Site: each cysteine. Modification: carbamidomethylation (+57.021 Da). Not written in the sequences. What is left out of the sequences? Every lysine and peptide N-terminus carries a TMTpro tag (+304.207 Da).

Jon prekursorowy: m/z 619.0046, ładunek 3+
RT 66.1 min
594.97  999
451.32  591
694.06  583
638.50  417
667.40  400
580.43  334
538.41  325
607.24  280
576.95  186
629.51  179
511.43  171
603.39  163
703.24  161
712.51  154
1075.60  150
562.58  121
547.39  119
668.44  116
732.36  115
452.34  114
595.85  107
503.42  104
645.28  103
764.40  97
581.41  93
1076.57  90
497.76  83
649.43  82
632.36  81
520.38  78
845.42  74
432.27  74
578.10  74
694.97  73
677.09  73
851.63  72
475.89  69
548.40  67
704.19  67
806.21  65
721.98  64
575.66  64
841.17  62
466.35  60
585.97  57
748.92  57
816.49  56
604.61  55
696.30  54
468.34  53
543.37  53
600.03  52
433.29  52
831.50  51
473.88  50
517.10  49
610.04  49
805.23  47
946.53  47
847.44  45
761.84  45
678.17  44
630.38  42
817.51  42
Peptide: YYSLDELSEK
Reliability: almost certain
Elemental formula: C72[13C]14H133N13[15N]4O27; Theoretical neutral mass: 1853.9908 Da; Error: +0.6 ppm; Backbone bonds with an ion: 7 of 9; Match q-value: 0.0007; Measured neutral mass: 1853.992 Da; Stretches of unproven order: Y2-L4
Fragment assignments:
594.97  999 [b7(2+)]
451.32  591 [y1]
694.06  583 [b9-H2O(2+) or y9(2+)]
638.50  417 [b8(2+)]
667.40  400 [y3]
580.43  334 [y2]
538.41  325 [b6(2+)]
607.24  280 [?]
576.95  186 [?]
629.51  179 [b8-H2O(2+)]
511.43  171 [?]
603.39  163 [a2]
703.24  161 [b9(2+)]
712.51  154 [?]
1075.60  150 [b6]
562.58  121 [?]
547.39  119 [?]
668.44  116 [y3 M+1]
732.36  115 [?]
452.34  114 [y1 M+1]
595.85  107 [?]
503.42  104 [?]
645.28  103 [?]
764.40  97 [?]
581.41  93 [y2 M+1]
1076.57  90 [b6 M+1]
497.76  83 [?]
649.43  82 [y3-H2O]
632.36  81 [?]
520.38  78 [?]
845.42  74 [?]
432.27  74 [?]
578.10  74 [?]
694.97  73 [?]
677.09  73 [?]
851.63  72 [?]
475.89  69 [?]
548.40  67 [?]
704.19  67 [?]
806.21  65 [?]
721.98  64 [?]
575.66  64 [?]
841.17  62 [?]
466.35  60 [?]
585.97  57 [?]
748.92  57 [?]
816.49  56 [?]
604.61  55 [?]
696.30  54 [?]
468.34  53 [b1]
543.37  53 [?]
600.03  52 [?]
433.29  52 [?]
831.50  51 [b4]
473.88  50 [?]
517.10  49 [?]
610.04  49 [?]
805.23  47 [?]
946.53  47 [b5]
847.44  45 [?]
761.84  45 [?]
678.17  44 [?]
630.38  42 [?]
817.51  42 [?]

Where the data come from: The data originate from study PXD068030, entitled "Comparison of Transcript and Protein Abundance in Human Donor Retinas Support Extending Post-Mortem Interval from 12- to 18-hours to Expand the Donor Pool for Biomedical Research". Sample from Homo sapiens. Recorded for this sample: material: retina (macular punch inferior to fovea); mixed in multiplex: post-mortem interval 12 h and 18 h, 7 donors; fraction: high pH fraction 27% acetonitrile. Proteolysis was carried out with trypsin. Instrument: Orbitrap Eclipse, CID. The fragment scans are low resolution (about ±0.5 m/z).